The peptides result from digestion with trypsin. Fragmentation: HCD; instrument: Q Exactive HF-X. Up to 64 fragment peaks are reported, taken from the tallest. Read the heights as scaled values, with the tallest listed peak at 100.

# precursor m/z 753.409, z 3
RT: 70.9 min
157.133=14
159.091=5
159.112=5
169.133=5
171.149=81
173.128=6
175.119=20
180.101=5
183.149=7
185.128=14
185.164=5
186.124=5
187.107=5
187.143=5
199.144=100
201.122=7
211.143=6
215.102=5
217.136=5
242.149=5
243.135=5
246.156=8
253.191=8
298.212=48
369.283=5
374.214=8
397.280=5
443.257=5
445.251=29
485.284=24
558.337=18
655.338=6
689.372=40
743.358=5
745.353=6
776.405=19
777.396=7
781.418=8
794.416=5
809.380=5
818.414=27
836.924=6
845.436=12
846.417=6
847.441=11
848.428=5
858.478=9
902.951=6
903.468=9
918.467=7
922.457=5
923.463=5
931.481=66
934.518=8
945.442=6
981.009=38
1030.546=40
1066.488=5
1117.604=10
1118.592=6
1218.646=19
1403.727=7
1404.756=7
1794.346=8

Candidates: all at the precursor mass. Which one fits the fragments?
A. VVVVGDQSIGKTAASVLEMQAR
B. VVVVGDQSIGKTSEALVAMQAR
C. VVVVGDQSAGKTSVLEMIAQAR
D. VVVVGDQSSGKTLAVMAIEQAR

The answer is C. Matched b and y fragment ions: 12 for A, 12 for B, 18 for C and 13 for D.

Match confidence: confident
What each peak is:
199.144 b2+
171.149 a2+
931.481 y18++
298.212 b3+
689.372 y6+
1030.546 y20++
981.009 y19++
445.251 y4+
818.414 y7+
175.119 y1+
1218.646 y11+
558.337 y5+
157.133 IA-CO internal
185.128 IA internal
845.436 y16++
1117.604 y10+
374.214 y3+
781.418 y15++
246.156 y2+
902.951 y17++
836.924 y16-NH3++
186.124 GK internal
243.135 LE internal
187.107 SV internal
397.280 b4+
159.112 SV-CO internal
369.283 a4+
922.457 y18-H2O++